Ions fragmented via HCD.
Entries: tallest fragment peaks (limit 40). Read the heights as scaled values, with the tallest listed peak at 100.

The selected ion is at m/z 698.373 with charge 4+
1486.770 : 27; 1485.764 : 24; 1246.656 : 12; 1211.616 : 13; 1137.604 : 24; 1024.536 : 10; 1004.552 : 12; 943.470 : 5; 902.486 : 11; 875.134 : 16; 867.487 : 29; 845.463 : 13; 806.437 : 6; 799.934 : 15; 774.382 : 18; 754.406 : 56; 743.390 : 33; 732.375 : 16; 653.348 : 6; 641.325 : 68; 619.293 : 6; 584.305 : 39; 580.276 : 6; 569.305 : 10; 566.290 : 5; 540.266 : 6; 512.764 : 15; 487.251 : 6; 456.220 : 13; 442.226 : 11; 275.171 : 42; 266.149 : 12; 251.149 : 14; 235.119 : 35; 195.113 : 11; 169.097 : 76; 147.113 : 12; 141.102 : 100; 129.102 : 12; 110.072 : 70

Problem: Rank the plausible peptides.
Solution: APPPHPHAHHLLPAAGGQHLLGPPDGAK
Assignment confidence: 0.99

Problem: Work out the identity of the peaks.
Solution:
  147.113 y1
  275.171 y3
  487.251 y5
  584.305 y6
  641.325 y7
  754.406 y8
  867.487 y9
  1004.552 y10
  1246.656 y13
  1485.764 y16
  743.390 y16(2+)
  799.934 y17(2+)
  169.097 b2
  266.149 b3
  540.266 b10(2+)
  653.348 b12(2+)
  129.102 y1-H2O
  566.290 y6-H2O
  1137.604 y23-NH3(2+)
  141.102 a2
  195.113 int. PP
  235.119 int. PH
  251.149 int. HL
  580.276 int. PHAHH
  110.072 imm(H)
  1486.770 y16+i

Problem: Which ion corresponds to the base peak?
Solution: Peak at m/z 141.102, assigned a2: the first 2 residues (AP), charge 1+, minus CO.

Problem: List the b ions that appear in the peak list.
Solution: b2, b3, b10 and b12.

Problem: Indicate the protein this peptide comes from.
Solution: Transcription factor Sp6 (SP6, Q3SY56), residues 163 to 190.

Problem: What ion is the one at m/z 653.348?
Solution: The signal at m/z 653.348 corresponds to b12(2+), namely the first 12 residues (APPPHPHAHHLL), charge 2+.